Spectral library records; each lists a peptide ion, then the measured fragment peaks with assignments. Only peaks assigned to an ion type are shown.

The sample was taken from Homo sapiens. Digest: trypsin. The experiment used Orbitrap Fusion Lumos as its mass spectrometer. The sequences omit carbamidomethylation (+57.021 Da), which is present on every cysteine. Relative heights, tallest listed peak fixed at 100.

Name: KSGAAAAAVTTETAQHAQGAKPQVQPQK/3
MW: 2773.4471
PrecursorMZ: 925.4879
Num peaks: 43
198.12 8 b2-H2O
216.13 7 b2
226.12 38 internal PQ
344.19 12 b4
372.22 100 y3
415.23 16 b5
456.26 7 b11-H2O++
483.26 17 y4-NH3
486.27 22 b6
500.28 10 y4
557.31 23 b7
600.35 7 a8
628.34 19 b8
708.89 11 y13++
709.39 24 b9-H2O
727.41 27 b9
748.38 11 b16++
783.89 12 b17++
784.40 14 b17++ 13C
824.46 49 y7
828.45 9 b10
847.93 14 b18++
911.96 10 b20++
912.46 13 b20++ 13C
919.81 22 prec-NH3+++
973.99 8 y18++
976.00 14 b21++
1024.53 33 b22++
1074.08 9 y20++
1080.60 28 y10
1109.58 20 y21++
1145.10 15 y22++
1145.61 28 y22++ 13C
1180.61 16 y23++
1191.64 15 y11-NH3
1202.12 17 b25++
1202.62 32 b25++ 13C
1208.67 21 y11
1216.13 10 y24++
1279.70 26 y12
1323.66 15 y27++
1358.69 18 b15
1416.77 18 y13
Conf.: 0.99